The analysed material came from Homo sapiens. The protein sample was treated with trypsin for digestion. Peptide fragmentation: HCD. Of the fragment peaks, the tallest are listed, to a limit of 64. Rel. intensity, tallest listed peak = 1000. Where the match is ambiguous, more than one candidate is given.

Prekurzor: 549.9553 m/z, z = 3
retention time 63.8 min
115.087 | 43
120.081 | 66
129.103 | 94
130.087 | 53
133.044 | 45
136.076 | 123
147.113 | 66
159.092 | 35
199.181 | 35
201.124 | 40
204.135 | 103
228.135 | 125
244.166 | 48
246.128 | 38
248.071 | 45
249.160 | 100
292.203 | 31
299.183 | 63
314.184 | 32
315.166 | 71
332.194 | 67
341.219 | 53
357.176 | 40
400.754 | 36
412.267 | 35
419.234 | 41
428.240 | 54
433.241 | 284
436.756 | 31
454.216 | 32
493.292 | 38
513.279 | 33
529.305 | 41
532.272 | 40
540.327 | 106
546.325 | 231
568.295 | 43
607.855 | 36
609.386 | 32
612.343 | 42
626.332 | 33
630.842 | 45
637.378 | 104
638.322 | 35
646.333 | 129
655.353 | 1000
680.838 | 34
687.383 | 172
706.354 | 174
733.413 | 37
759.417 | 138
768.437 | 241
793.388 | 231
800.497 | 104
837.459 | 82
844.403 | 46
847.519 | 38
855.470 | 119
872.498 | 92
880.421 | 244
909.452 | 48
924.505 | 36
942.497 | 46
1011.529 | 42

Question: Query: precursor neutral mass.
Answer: M = (m/z − 1.00728) × 3 = 1646.844 Da.

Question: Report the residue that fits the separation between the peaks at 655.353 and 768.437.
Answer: Gap 113.084: leucine or isoleucine (L/I), residue mass 113.084.

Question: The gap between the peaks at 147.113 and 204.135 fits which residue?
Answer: The residue mass of glycine (G) is 57.021, which matches the gap of 57.022.

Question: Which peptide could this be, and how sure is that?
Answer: [Carbamyl]-VRLQDLSSC[Carbamidomethyl]ITQGK
Confidence in the match: confident
Could also be: none close

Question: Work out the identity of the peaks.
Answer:
- 655.353: b5+
- 433.241: y4+
- 880.421: y8+
- 768.437: b6+
- 793.388: y7+
- 546.325: y5+
- 706.354: y6+
- 855.470: b7+
- 540.327: b4+
- 204.135: y2+
- 129.103: y1-H2O+
- 837.459: b7-H2O+
- 315.166: y3-NH3+
- 332.194: y3+
- 147.113: y1+
- 299.183: b2+
- 428.240: b7++
- 130.087: y1-NH3+
- 942.497: b8+
- 248.071: int(SC[Carbamidomethyl])
- 133.044: imm(C(cam))
- 115.087: a1+
- 419.234: b7-H2O++
- 201.124: int(LS)
- 357.176: int(LQD)
- 412.267: b3+
- 638.322: b5-NH3+
- 513.279: int(RLQD)
- 314.184: y3-H2O+

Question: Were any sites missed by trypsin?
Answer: No cut occurred after R2, so the count is 1.